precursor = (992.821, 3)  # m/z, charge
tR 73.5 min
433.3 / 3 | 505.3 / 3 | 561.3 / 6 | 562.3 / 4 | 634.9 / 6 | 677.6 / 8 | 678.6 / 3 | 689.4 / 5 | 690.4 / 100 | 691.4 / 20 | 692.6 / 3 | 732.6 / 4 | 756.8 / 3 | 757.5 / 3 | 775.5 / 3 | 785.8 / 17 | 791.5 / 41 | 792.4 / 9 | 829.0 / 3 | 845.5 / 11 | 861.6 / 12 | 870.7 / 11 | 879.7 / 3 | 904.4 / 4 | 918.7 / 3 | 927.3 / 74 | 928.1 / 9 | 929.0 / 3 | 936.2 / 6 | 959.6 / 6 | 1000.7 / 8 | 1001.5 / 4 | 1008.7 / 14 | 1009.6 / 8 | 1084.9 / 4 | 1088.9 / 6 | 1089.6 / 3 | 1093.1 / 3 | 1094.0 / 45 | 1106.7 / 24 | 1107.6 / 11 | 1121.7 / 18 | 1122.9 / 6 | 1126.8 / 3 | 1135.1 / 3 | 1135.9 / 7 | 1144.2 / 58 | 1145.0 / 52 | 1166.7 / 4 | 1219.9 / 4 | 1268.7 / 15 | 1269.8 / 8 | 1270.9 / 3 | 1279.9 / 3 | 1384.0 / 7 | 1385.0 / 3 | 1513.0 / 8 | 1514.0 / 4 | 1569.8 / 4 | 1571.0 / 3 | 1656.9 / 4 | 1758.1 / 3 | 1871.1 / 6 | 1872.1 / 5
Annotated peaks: 433.3 is y2 +GK(tmt), 690.4 is y4 +PC(cam), 791.5 is y5 +T, 1106.7 is y7 +EW, 1219.9 is y8 +I, 677.6 is b4, 845.5 is b6 +PA, 1008.7 is b7 +Y, 1121.7 is b8 +L, 1268.7 is b9 +F, 1513.0 is b11 +DE, 1569.8 is b12 +G, 785.8 is b12(2+), 1656.9 is b13 +S, 829.0 is b13(2+), 1758.1 is b14 +T, 879.7 is b14(2+), 1871.1 is b15 +I, 936.2 is b15(2+), 1000.7 is b16(2+) +E, 1094.0 is b17(2+) +W, 1144.2 is b18(2+) +T, 959.6 is y6-H2O, 1089.6 is y7-NH3, 870.7 is b14-H2O(2+), 927.3 is b15-H2O(2+), 678.6 is b4 isotope, 691.4 is y4 isotope, 792.4 is y5 isotope, 1009.6 is b7 isotope, 1107.6 is y7 isotope, 1122.9 is b8 isotope, 1269.8 is b9 isotope, 1514.0 is b11 isotope, 1571.0 is b12 isotope, 1872.1 is b15 isotope
Leading candidate: (tmt)-ANFDPAYLFDEGSTIEWTPC(cam)GK(tmt) - 99%
Modified residues: a TMT 6/10/11-plex tag on the N-terminus, carbamidomethylation on C20 and a TMT 6/10/11-plex tag on K22
Chemical formula: C130[13C]8H200N28[15N]2O41S
Theoretical neutral mass: 2975.4417 Da
Intensity explained: 77%
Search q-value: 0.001
Measured neutral mass: 2975.441 Da
Order taken from the database: A1-D4, P5-A6, D10-E11, P19-C20, G21-K22

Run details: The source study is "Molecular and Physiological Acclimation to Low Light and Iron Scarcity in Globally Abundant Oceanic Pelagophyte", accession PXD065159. This one is from Pelagomonas calceolata. Cell pellets lysed, proteins reduced, alkylated, trypsin digested, C18 desalted, TMT10plex labelled with pooled reference channels, five sets fractionated by high-pH C18 and analysed on an LTQ Orbitrap Velos. Recorded for this sample: strain: CCMP1756; material: cells; medium: Aquil synthetic seawater; mixed conditions: iron replete, deplete and resupply at high and low light, day and night, plus pooled reference; fraction: 10. enzyme=trypsin. Precursors were fragmented using CID; instrument: LTQ Orbitrap Velos. Low-resolution MS/MS; allow 0.5 m/z on fragment masses.